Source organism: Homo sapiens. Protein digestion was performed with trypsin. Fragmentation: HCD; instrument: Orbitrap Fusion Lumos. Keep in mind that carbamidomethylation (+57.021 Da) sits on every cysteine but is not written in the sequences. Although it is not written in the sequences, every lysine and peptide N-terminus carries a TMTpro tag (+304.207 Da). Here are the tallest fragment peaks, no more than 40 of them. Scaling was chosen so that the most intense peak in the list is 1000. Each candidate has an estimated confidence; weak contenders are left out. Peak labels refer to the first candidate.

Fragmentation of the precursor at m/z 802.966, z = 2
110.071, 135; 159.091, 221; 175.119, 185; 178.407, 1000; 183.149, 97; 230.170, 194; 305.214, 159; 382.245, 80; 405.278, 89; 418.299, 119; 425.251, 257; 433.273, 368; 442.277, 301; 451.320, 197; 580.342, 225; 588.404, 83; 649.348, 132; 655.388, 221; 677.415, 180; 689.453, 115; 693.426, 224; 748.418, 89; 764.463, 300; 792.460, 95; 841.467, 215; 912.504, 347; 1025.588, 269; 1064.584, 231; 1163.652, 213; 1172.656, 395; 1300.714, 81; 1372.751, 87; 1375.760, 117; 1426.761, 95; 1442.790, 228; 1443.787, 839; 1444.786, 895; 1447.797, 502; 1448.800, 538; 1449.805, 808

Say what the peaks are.
159.091 -> imm(W); 175.119 -> y1; 305.214 -> cleaved tag; 405.278 -> a1; 425.251 -> y4-NH3; 433.273 -> b1; 442.277 -> y4; 580.342 -> b2; 655.388 -> y7; 693.426 -> b3; 764.463 -> b4; 841.467 -> y8; 912.504 -> y9; 1025.588 -> y10; 1064.584 -> b7; 1163.652 -> b8; 1172.656 -> y11

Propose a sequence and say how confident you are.
QFLAWGGVPLGR (firm)

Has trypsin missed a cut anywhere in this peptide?
No site was missed.

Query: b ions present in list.
b1, b2, b3, b4, b7 and b8.